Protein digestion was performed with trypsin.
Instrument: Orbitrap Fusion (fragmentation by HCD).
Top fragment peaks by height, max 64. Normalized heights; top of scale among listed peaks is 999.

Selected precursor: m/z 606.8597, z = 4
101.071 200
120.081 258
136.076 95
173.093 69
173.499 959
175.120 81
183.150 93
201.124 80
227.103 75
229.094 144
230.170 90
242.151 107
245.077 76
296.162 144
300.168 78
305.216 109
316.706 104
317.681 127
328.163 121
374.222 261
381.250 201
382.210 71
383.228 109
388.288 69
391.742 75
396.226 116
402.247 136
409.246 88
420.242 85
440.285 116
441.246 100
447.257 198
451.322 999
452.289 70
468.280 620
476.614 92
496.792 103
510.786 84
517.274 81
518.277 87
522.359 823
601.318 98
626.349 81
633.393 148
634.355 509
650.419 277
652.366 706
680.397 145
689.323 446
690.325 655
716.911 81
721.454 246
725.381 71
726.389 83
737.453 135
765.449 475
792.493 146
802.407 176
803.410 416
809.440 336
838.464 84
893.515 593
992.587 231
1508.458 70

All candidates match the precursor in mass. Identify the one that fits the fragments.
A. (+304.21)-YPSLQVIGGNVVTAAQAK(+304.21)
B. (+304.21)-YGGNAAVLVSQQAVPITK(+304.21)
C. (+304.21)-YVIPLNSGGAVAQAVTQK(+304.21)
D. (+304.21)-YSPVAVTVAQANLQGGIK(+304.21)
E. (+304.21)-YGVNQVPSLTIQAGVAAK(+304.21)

It's A: (+304.21)-YPSLQVIGGNVVTAAQAK(+304.21).

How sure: 99%
Fragment matches: y1 451.32, y2 522.36, y3 650.42, y4 721.45, y5 792.49, b1 468.28, b3 652.37, b4 765.45, b5 893.52, b6 992.59, y3-NH3 633.39, b3-H2O 634.36, a1 440.29, a4 737.45, internal TA 173.09, internal SL 201.12, internal GGN 229.09, internal LQ 242.15, internal GGNV 328.16, imm(Q) 101.07, imm(Y) 136.08, intact tag 305.22